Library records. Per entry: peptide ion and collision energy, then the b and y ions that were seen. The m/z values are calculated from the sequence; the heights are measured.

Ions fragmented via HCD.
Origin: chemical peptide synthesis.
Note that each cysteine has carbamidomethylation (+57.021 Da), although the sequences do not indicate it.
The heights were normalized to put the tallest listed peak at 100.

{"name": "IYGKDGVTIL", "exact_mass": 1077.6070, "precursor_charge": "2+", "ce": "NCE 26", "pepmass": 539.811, "peaks": [[132.1019, 32, "y1"], [245.1860, 24, "y2"], [277.1547, 29, "b2"], [334.1761, 2, "b3"], [346.2336, 4, "y3"], [367.1976, 1, "b7(2+)"], [417.7214, 15, "b8(2+)"], [462.2711, 2, "b4"], [474.2635, 7, "b9(2+)"], [483.2687, 5, "y9(2+)"], [577.2980, 3, "b5"], [617.3505, 1, "y6"], [634.3195, 1, "b6"], [733.3879, 18, "b7"], [745.4454, 3, "y7"], [802.4669, 100, "y8"], [834.4356, 95, "b8"], [947.5197, 30, "b9"], [965.5302, 49, "y9"]]}

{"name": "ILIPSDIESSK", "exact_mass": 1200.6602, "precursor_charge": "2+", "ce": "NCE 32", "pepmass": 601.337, "peaks": [[147.1128, 1, "y1"], [227.1754, 84, "b2"], [234.1448, 1, "y2"], [321.1768, 4, "y3"], [340.2595, 4, "b3"], [383.1849, 1, "y7(2+)"], [431.7113, 33, "y8(2+)"], [450.2195, 5, "y4"], [488.2533, 7, "y9(2+)"], [563.3035, 5, "y5"], [678.3304, 3, "y6"], [765.3625, 9, "y7"], [862.4153, 100, "y8"], [975.4993, 18, "y9"], [1088.5834, 2, "y10"]]}

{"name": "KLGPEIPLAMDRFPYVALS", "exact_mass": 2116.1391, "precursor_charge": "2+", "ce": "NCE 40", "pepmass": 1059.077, "peaks": [[219.1339, 13, "y2"], [242.1863, 29, "b2"], [299.2078, 32, "b3"], [525.3031, 38, "b5"], [638.3872, 31, "b6"], [649.3555, 7, "y6"], [848.5240, 4, "b8"], [864.9608, 3, "b15(2+)"], [950.0135, 5, "b17(2+)"], [952.5251, 83, "y8"], [1067.5520, 8, "y9"], [1198.5925, 14, "y10"], [1269.6296, 20, "y11"], [1382.7137, 12, "y12"], [1479.7665, 100, "y13"]]}

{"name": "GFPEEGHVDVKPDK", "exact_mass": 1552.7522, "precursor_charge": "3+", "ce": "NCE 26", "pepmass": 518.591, "peaks": [[147.1128, 1, "y1"], [205.0972, 8, "b2"], [262.1397, 1, "y2"], [293.6816, 2, "y5(2+)"], [302.1499, 1, "b3"], [351.1951, 1, "y6(2+)"], [359.1925, 4, "y3"], [400.7292, 1, "y7(2+)"], [469.2587, 1, "y8(2+)"], [487.2875, 1, "y4"], [497.7694, 2, "y9(2+)"], [562.2908, 5, "y10(2+)"], [586.3559, 3, "y5"], [626.8120, 6, "y11(2+)"], [675.3384, 100, "y12(2+)"], [701.3828, 2, "y6"], [800.4512, 1, "y7"], [937.5101, 1, "y8"], [968.4108, 1, "b9"], [994.5316, 1, "y9"], [1123.5742, 1, "y10"]]}

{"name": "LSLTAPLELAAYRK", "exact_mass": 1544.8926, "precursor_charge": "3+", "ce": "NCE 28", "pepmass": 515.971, "peaks": [[147.1128, 13, "y1"], [201.1234, 52, "b2"], [530.8111, 100, "y9(2+)"], [537.3143, 12, "y4"], [566.3297, 43, "y10(2+)"], [608.3515, 20, "y5"], [616.8535, 87, "y11(2+)"], [673.3956, 84, "y12(2+)"], [716.9116, 61, "y13(2+)"], [721.4355, 10, "y6"], [850.4781, 8, "y7"], [1060.6150, 23, "y9"]]}

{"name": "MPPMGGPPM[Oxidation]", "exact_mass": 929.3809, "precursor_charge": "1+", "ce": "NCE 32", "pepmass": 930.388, "peaks": [[166.0532, 5, "y1"], [229.1005, 12, "b2"], [263.1060, 23, "y2"], [326.1533, 28, "b3"], [360.1588, 100, "y3"], [417.1802, 13, "y4"], [457.1938, 5, "b4"], [474.2017, 8, "y5"], [514.2152, 7, "b5"], [571.2367, 15, "b6"], [668.2895, 13, "b7"], [702.2949, 26, "y7"], [799.3477, 46, "y8"]]}

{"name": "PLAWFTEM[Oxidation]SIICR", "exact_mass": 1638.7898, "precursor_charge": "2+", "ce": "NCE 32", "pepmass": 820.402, "peaks": [[175.1190, 9, "y1"], [211.1441, 75, "b2"], [282.1812, 100, "b3"], [335.1496, 13, "y2"], [448.2337, 17, "y3"], [468.2605, 24, "b4"], [561.3177, 8, "y4"], [586.7756, 1, "y9(2+)"], [615.3289, 10, "b5"], [648.3497, 19, "y5"], [679.8152, 1, "y10(2+)"], [716.3766, 2, "b6"], [795.3851, 16, "y6"], [845.4192, 2, "b7"], [924.4277, 19, "y7"], [1025.4755, 53, "y8"], [1172.5438, 55, "y9"], [1358.6232, 30, "y10"], [1429.6603, 21, "y11"], [1542.7444, 2, "y12"]]}

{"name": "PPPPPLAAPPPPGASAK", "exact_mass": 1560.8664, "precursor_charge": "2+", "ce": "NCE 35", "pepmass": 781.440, "peaks": [[147.1128, 26, "y1"], [195.1128, 44, "b2"], [218.1499, 12, "y2"], [292.1656, 6, "b3"], [305.1819, 17, "y3"], [376.2191, 5, "y4"], [411.2294, 6, "y9(2+)"], [530.2933, 15, "y6"], [587.3350, 39, "y13(2+)"], [627.3461, 41, "y7"], [635.8613, 100, "y14(2+)"], [684.3877, 89, "y15(2+)"], [724.3988, 56, "y8"], [732.9141, 54, "y16(2+)"], [741.4294, 29, "b8"], [821.4516, 96, "y9"], [838.4822, 5, "b9"], [892.4887, 13, "y10"], [963.5258, 9, "y11"], [1076.6099, 9, "y12"], [1173.6626, 26, "y13"], [1270.7155, 22, "y14"], [1367.7682, 23, "y15"]]}